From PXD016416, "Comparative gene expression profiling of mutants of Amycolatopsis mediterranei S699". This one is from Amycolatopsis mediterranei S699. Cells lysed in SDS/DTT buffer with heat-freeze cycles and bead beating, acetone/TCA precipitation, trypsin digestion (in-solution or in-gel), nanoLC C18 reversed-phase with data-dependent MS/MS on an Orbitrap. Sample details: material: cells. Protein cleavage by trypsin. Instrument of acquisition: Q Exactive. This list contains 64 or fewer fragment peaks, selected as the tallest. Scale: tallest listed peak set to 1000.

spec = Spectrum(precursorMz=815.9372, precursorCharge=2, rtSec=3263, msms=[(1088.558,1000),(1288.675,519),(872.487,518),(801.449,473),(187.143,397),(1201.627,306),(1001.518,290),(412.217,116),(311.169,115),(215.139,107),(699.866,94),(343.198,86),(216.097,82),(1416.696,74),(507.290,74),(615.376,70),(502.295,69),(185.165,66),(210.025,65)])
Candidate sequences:
1. TLQSLSEAGEIDVLR, very high
Theoretical neutral mass: 1629.8574 Da
Precursor mass error: +1.5 ppm
Explained intensity: 91%
Protein match: Fur family transcriptional regulator (RAM_33910, A0A9R0UC04)
Residues: 59-73
Species: Amycolatopsis mediterranei
Precursor neutral mass: 1629.860 Da
Residues whose order the peaks leave open: T1-L2, G9-E10, D12-R15
Ion assignments: 187.143 a2 | 215.139 b2 | 216.097 internal QS | 343.198 b3 | 412.217 b4-H2O | 502.295 y4 | 615.376 y5 | 699.866 y13-H2O²⁺ | 801.449 y7 | 872.487 y8 | 1001.518 y9 | 1088.558 y10 | 1201.627 y11 | 1288.675 y12